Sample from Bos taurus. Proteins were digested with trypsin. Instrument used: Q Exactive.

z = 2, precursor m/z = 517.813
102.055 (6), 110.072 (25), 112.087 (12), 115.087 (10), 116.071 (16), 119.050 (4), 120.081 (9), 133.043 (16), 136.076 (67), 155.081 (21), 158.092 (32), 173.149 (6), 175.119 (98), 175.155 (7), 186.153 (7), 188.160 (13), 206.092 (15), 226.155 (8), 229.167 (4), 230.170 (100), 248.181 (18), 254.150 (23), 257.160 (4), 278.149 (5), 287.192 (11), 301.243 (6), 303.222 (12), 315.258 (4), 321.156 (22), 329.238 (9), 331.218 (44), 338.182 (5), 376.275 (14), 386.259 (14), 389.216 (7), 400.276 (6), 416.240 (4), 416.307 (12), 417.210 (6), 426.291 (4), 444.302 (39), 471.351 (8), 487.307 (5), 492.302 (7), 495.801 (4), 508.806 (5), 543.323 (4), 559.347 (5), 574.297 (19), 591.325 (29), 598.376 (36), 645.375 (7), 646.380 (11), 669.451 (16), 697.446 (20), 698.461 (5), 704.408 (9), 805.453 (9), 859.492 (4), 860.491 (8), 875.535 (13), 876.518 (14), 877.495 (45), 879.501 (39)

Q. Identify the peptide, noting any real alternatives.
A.
  [+229.1629]-TIPGVYR | fairly confident

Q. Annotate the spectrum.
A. 112.087 imm(R-17) | 136.076 imm(Y) | 155.081 int. PG | 158.092 y1-17 | 175.119 y1 | 230.170 whole tag | 254.150 int. PGV | 303.222 a1 | 321.156 y2-17 | 331.218 b1 | 338.182 y2 | 416.307 a2 | 417.210 int. PGVY | 426.291 b2-18 | 444.302 b2 | 508.806 prec-18^2 | 574.297 y5-17 | 591.325 y5 | 598.376 b4 | 669.451 a5 | 697.446 b5 | 704.408 y6

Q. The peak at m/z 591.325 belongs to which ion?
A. The signal at m/z 591.325 is annotated y5: the last 5 residues (PGVYR), charge 1+.

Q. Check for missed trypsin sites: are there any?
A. Zero missed sites.

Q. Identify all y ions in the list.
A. y1, y2, y5 and y6.